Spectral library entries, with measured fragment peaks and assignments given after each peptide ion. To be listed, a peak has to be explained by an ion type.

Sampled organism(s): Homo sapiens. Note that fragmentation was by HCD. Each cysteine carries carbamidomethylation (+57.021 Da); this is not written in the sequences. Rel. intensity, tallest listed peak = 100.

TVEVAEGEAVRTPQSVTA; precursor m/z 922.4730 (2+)
(201.123 100) (b2)
(173.128 66) (a2)
(330.165 50) (b3)
(1215.633 42) (y12)
(859.461 35) (y8)
(429.233 32) (b4)
(191.102 30) (y2)
(1141.585 26) (b11)
(229.118 22) (VE internal)
(500.269 20) (b5)
(1029.570 19) (y10)
(1242.630 18) (b12)
(602.311 17) (y6)
(1415.709 17) (y14)
(226.118 15) (PQ internal)
(1344.661 12) (y13)
(201.086 12) (AE internal)
(171.112 12) (VA internal)
(412.218 12) (PQSV internal)
(611.302 12) (b6-H2O)
(482.259 11) (b5-H2O)
(1158.599 11) (y11)
(183.112 11) (b2-H2O)
(703.359 11) (y7)
(272.159 11) (y3-H2O)
(300.154 11) (EVA internal)
(387.150 11) (AEGE internal)
(958.525 10) (y9)
(1643.811 9) (y16)
Probability: 99%

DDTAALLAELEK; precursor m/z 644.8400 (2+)
(886.525 100) (y8)
(702.404 99) (y6)
(314.098 93) (b3-H2O)
(815.489 85) (y7)
(231.061 84) (b2)
(589.318 76) (y5)
(332.109 61) (b3)
(385.136 61) (b4-H2O)
(474.182 54) (b5)
(957.559 43) (y9)
(389.239 38) (y3)
(173.092 37) (TA internal)
(518.282 33) (y4)
(276.155 24) (y2)
(403.146 17) (b4)
(1058.605 15) (y10)
(203.066 14) (a2)
(147.113 14) (y1)
(244.129 14) (TAA internal)
(217.082 13) (DT internal)
(145.097 13) (TA-CO internal)
(456.173 13) (b5-H2O)
(243.134 13) (EL internal)
(258.145 12) (y2-H2O)
(314.172 12) (LAE internal)
(185.129 11) (AL internal)
(587.268 10) (b6)
(226.119 9) (TAA-H2O internal)
(427.257 9) (LLAE internal)
(102.055 7) (immonium E)
Probability: 90%

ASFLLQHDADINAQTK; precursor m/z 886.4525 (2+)
(1112.529 100) (y10)
(975.482 58) (y9)
(419.230 49) (b4)
(674.386 47) (y6)
(288.135 46) (b3-H2O)
(561.302 40) (y5)
(1211.616 38) (b11)
(391.234 37) (a4)
(1223.575 34) (y11-NH3)
(797.430 31) (b7)
(306.146 21) (b3)
(532.316 19) (b5)
(248.161 19) (y2)
(860.453 18) (y8)
(120.081 16) (immonium F)
(1099.520 16) (b10 isotope)
(1098.521 15) (b10)
(1353.693 15) (y12)
(447.255 14) (y4)
(877.937 13) (precursor-NH3²⁺)
(543.287 13) (y5-H2O)
(642.362 11) (b6-H2O)
(129.102 6) (y1-H2O)
(147.112 6) (y1)
Probability: 99%

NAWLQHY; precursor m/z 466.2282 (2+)
(319.142 100) (y2)
(158.094 75) (a2)
(159.093 52) (immonium W)
(560.287 44) (y4)
(746.367 39) (y5)
(430.175 36) (y3-NH3)
(186.089 28) (b2)
(110.072 25) (immonium H)
(429.191 22) (y3-H2O)
(372.170 20) (b3)
(379.212 17) (LQH internal)
(365.174 17) (y5-NH3²⁺)
(729.341 14) (y5-NH3)
(447.201 14) (y3)
(301.131 13) (y2-H2O)
(169.063 11) (b2-NH3)
(136.077 10) (immonium Y)
(258.126 8) (AW internal)
(272.177 8) (WL-CO internal)
(266.126 7) (QH internal)
(428.232 7) (WLQ internal)
(817.406 7) (y6)
(565.294 7) (WLQH internal)
(300.172 7) (WL internal)
(355.142 6) (b3-NH3)
(230.130 5) (AW-CO internal)
Probability: 99%

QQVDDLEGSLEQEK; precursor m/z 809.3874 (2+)
(240.098 100) (b2-NH3)
(790.395 54) (y7)
(239.114 53) (b2-H2O)
(568.235 48) (b5-H2O)
(919.440 47) (y8)
(257.124 40) (b2)
(339.166 38) (b3-NH3)
(387.187 36) (y3-NH3)
(330.129 34) (VDD internal)
(800.378 33) (precursor-H2O²⁺)
(1262.572 27) (y11)
(1032.519 26) (y9)
(101.071 26) (a1)
(404.214 24) (y3)
(453.209 24) (b4-H2O)
(533.256 21) (y4)
(1361.646 21) (y12)
(569.216 20) (b5-NH3)
(338.182 20) (b3-H2O)
(147.113 18) (y1)
(386.203 17) (y3-H2O)
(1147.544 17) (y10)
(733.372 16) (y6)
(258.108 16) (EQ internal)
(515.247 15) (y4-H2O)
(258.145 15) (y2-H2O)
(681.320 15) (y12²⁺)
(129.102 14) (y1-H2O)
(646.341 13) (y5)
(901.423 13) (y8-H2O)
(276.155 12) (y2)
(356.193 10) (b3)
(454.192 10) (b4-NH3)
(1196.547 9) (b11-H2O)
(954.416 9) (b9-H2O)
(243.134 9) (LE internal)
(130.086 9) (y1-NH3)
(201.124 7) (SL internal)
(772.384 6) (y7-H2O)
Probability: 99%

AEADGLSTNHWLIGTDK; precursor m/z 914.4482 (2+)
(420.209 100) (y4)
(199.180 64) (LI-CO internal)
(1271.637 51) (y11)
(533.293 50) (y5)
(201.086 45) (b2)
(159.091 45) (immonium W)
(147.113 44) (y1)
(227.175 39) (LI internal)
(832.462 39) (y7)
(646.378 32) (y6)
(173.092 32) (a2)
(262.139 29) (y2)
(129.102 29) (y1-H2O)
(721.378 27) (y13²⁺)
(130.086 27) (y1-NH3)
(1408.707 23) (b13)
(814.906 23) (y15²⁺ isotope)
(1083.564 22) (y9)
(1182.507 22) (b11)
(402.199 22) (y4-H2O)
(1296.603 20) (b12 isotope)
(1295.603 19) (b12)
(996.432 19) (b10)
(814.407 19) (y15²⁺)
(110.071 19) (immonium H)
(1184.594 18) (y10)
(969.499 15) (y8)
(363.187 15) (y3)
(272.124 14) (b3)
(905.442 14) (precursor-H2O²⁺)
(778.883 14) (y14²⁺)
(171.112 13) (GL internal)
(244.093 13) (ADG internal)
(529.263 7) (a6)
(1441.754 7) (y13)
(557.259 7) (b6)
Probability: 99%